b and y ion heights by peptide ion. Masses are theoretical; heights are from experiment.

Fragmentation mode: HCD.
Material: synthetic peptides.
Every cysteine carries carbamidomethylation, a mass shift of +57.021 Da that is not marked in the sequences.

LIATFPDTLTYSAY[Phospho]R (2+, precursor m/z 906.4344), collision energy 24
- 175.119:10 <y1>
- 227.175:90 <b2>
- 298.213:60 <b3>
- 399.260:100 <b4>
- 546.329:100 <b5>
- 576.218:60 <y4>
- 633.774:210 <y10 2+>
- 707.308:150 <y11 2+>
- 739.281:40 <y5>
- 757.832:60 <y12 2+>
- 793.350:130 <y13 2+>
- 840.329:70 <y6>
- 849.892:30 <y14 2+>
- 953.413:20 <y7>
- 1054.460:40 <y8>
- 1169.487:50 <y9>
- 1266.540:999 <y10>
- 1413.609:120 <y11>
- 1514.656:80 <y12>
- 1585.693:70 <y13>

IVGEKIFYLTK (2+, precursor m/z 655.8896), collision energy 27
- 147.113:549 <y1>
- 213.160:999 <b2>
- 248.160:919 <y2>
- 270.181:210 <b3>
- 361.245:220 <y3>
- 399.224:220 <b4>
- 456.781:50 <y7 2+>
- 521.303:10 <y8 2+>
- 524.308:220 <y4>
- 532.313:20 <b9 2+>
- 549.813:460 <y9 2+>
- 599.348:270 <y10 2+>
- 640.403:160 <b6>
- 671.376:330 <y5>
- 784.460:290 <y6>
- 787.471:90 <b7>
- 912.555:190 <y7>
- 950.535:100 <b8>
- 1041.598:40 <y8>
- 1063.619:90 <b9>
- 1098.619:440 <y9>
- 1164.666:20 <b10>
- 1197.688:30 <y10>

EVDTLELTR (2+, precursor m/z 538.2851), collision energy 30
- 175.119:90 <y1>
- 229.118:110 <b2>
- 276.167:190 <y2>
- 316.192:30 <y5 2+>
- 344.145:20 <b3>
- 366.716:20 <y6 2+>
- 389.251:380 <y3>
- 445.193:30 <b4>
- 518.293:869 <y4>
- 631.377:549 <y5>
- 732.425:360 <y6>
- 847.452:999 <y7>
- 946.520:30 <y8>

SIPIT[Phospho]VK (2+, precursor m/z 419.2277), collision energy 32
- 147.113:170 <y1>
- 201.123:260 <b2>
- 246.181:150 <y2>
- 298.176:10 <b3>
- 319.170:999 <y5 2+>
- 411.260:120 <b4>
- 427.195:50 <y3>
- 540.279:70 <y4>
- 637.332:450 <y5>

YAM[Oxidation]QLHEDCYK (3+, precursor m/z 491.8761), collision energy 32
- 147.113:353 <y1>
- 235.108:306 <b2>
- 310.176:212 <y2>
- 382.143:118 <b3>
- 426.171:329 <y6 2+>
- 470.207:388 <y3>
- 482.713:165 <y7 2+>
- 502.711:24 <b8 2+>
- 510.202:35 <b4>
- 546.743:176 <y8 2+>
- 585.234:306 <y4>
- 620.260:729 <y9 2+>
- 623.286:59 <b5>
- 655.779:999 <y10 2+>
- 714.276:517 <y5>
- 760.345:12 <b6>
- 851.335:846 <y6>
- 964.419:364 <y7>
- 1004.414:12 <b8>
- 1092.478:141 <y8>
- 1164.445:35 <b9>

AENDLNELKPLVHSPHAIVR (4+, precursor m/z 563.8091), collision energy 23
- 201.087:210 <b2>
- 315.130:10 <b3>
- 346.714:10 <y6 2+>
- 409.244:20 <y11 3+>
- 451.942:10 <y12 3+>
- 458.759:10 <y8 2+>
- 489.637:10 <y13 3+>
- 570.665:40 <y15 3+>
- 608.360:80 <y16 3+>
- 613.362:100 <y11 2+>
- 646.702:110 <y17 3+>
- 677.409:10 <y12 2+>
- 684.716:999 <y18 3+>
- 692.420:30 <y6>
- 727.731:90 <y19 3+>
- 855.494:10 <y15 2+>

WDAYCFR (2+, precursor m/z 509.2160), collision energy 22
- 175.119:40 <y1>
- 302.114:460 <b2>
- 322.187:70 <y2>
- 358.663:10 <y5 2+>
- 373.151:170 <b3>
- 482.218:320 <y3>
- 536.214:20 <b4>
- 645.281:470 <y4>
- 716.318:999 <y5>
- 831.345:609 <y6>

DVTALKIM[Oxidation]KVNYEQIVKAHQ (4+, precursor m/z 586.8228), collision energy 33
- 147.076:999 <y1>
- 215.103:360 <b2>
- 284.135:180 <y2>
- 291.672:30 <y5 2+>
- 316.150:70 <b3>
- 348.214:20 <y6 2+>
- 355.172:120 <y3>
- 387.187:40 <b4>
- 412.243:30 <y7 2+>
- 476.764:30 <y8 2+>
- 483.267:180 <y4>
- 500.271:20 <b5>
- 558.296:60 <y9 2+>
- 572.975:20 <y14 3+>
- 582.336:330 <y5>
- 615.317:70 <y10 2+>
- 615.673:100 <y15 3+>
- 653.368:200 <y16 3+>
- 664.852:40 <y11 2+>
- 677.047:160 <y17 3+>
- 695.420:170 <y6>
- 710.729:569 <y18 3+>
- 728.899:60 <y12 2+>
- 761.403:30 <b13 2+>
- 802.417:40 <y13 2+>
- 823.478:100 <y7>
- 858.959:120 <y14 2+>
- 923.006:70 <y15 2+>
- 952.521:70 <y8>
- 1229.627:30 <y10>

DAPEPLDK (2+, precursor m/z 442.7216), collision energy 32
- 147.113:160 <y1>
- 187.071:110 <b2>
- 236.642:20 <y4 2+>
- 262.140:200 <y2>
- 349.690:739 <y6 2+>
- 375.224:50 <y3>
- 385.208:20 <y7 2+>
- 472.277:999 <y4>
- 601.319:110 <y5>
- 698.372:390 <y6>

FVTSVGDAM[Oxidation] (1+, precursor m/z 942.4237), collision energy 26
- 166.053:270 <y1>
- 237.090:390 <y2>
- 247.144:270 <b2>
- 348.192:260 <b3>
- 352.117:160 <y3>
- 409.139:939 <y4>
- 435.224:400 <b4>
- 508.207:999 <y5>
- 534.292:320 <b5>
- 591.314:120 <b6>
- 595.239:749 <y6>
- 696.287:849 <y7>
- 706.341:450 <b7>
- 777.378:360 <b8>
- 795.355:30 <y8>

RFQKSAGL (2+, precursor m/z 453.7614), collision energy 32
- 132.102:509 <y1>
- 189.123:919 <y2>
- 260.160:150 <y3>
- 280.669:40 <b4 2+>
- 304.177:190 <b2>
- 324.185:380 <b5 2+>
- 347.193:50 <y4>
- 359.703:579 <b6 2+>
- 388.214:220 <b7 2+>
- 432.235:789 <b3>
- 475.287:130 <y5>
- 560.330:999 <b4>
- 603.346:60 <y6>
- 647.362:410 <b5>
- 718.399:370 <b6>
- 750.414:40 <y7>
- 775.421:260 <b7>

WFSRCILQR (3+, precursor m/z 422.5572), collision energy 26
- 175.119:30 <y1>
- 303.178:30 <y2>
- 416.262:60 <y3>
- 423.242:30 <y6 2+>
- 466.758:340 <y7 2+>
- 529.346:10 <y4>
- 540.293:999 <y8 2+>
- 689.376:20 <y5>

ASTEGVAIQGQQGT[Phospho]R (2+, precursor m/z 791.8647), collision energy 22
- 413.154:80 <y3>
- 541.213:100 <y4>
- 545.257:380 <b6>
- 616.294:330 <b7>
- 662.306:160 <y12 2+>
- 712.830:250 <y13 2+>
- 726.293:699 <y6>
- 729.378:370 <b8>
- 854.352:509 <y7>
- 857.436:310 <b9>
- 914.458:100 <b10>
- 967.436:569 <y8>
- 1038.473:999 <y9>
- 1137.541:120 <y10>
- 1170.575:100 <b12>
- 1194.563:310 <y11>

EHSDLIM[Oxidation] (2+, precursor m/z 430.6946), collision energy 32
- 166.053:999 <y1>
- 267.109:280 <b2>
- 279.137:60 <y2>
- 354.141:50 <b3>
- 469.168:340 <b4>
- 582.252:360 <b5>
- 695.336:60 <b6>